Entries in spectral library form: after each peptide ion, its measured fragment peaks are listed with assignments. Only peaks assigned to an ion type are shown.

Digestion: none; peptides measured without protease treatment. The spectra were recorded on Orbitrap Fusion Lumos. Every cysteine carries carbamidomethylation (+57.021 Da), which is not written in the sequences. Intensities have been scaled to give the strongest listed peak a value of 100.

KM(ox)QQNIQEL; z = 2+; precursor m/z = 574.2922
- (101.071; 12.0) (Imm-Q)
- (102.055; 9.8) (Imm-E)
- (132.102; 20.8) (y1)
- (243.133; 63.4) (y2-H2O)
- (261.143; 6.6) (y2)
- (315.138; 7.7) (b5-NH3^2+)
- (371.191; 22.4) (y3-H2O)
- (389.202; 7.9) (y3)
- (515.228; 5.9) (b4-NH3)
- (532.253; 11.5) (b4)
- (629.273; 23.6) (b5-NH3)
- (646.297; 100.0) (b5)
- (695.382; 19.3) (b6-CH4SO)
- (731.385; 41.2) (a6)
- (742.359; 16.5) (b6-NH3)
- (759.380; 93.8) (b6)
- (823.443; 16.5) (b7-CH4SO)
- (870.413; 16.3) (b7-NH3)
- (887.438; 48.7) (b7)
- (999.450; 7.7) (b8-NH3)
- (1016.478; 9.6) (b8)
Reliability: very strong, 99%

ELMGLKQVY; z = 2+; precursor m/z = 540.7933
- (101.071; 9.9) (Imm-Q)
- (104.053; 20.4) (Imm-M)
- (136.076; 50.4) (Imm-Y)
- (182.081; 74.9) (y1)
- (215.139; 100.0) (a2)
- (225.124; 11.9) (b2-H2O)
- (243.133; 41.4) (b2)
- (299.207; 10.6) (internal GLK)
- (356.163; 19.9) (b3-H2O)
- (356.229; 9.8) (internal KQV)
- (413.184; 29.3) (b4-H2O)
- (427.266; 17.4) (internal GLKQ)
- (430.247; 10.4) (internal MGLK)
- (526.269; 14.7) (b5-H2O)
- (537.303; 26.4) (y4)
- (672.381; 17.9) (b6)
- (707.409; 33.9) (y6)
- (782.422; 55.2) (b7-H2O)
- (800.429; 45.7) (b7)
- (838.445; 39.5) (y7)
- (881.480; 15.5) (b8-H2O)
- (899.499; 29.4) (b8)
Reliability: very strong, 99%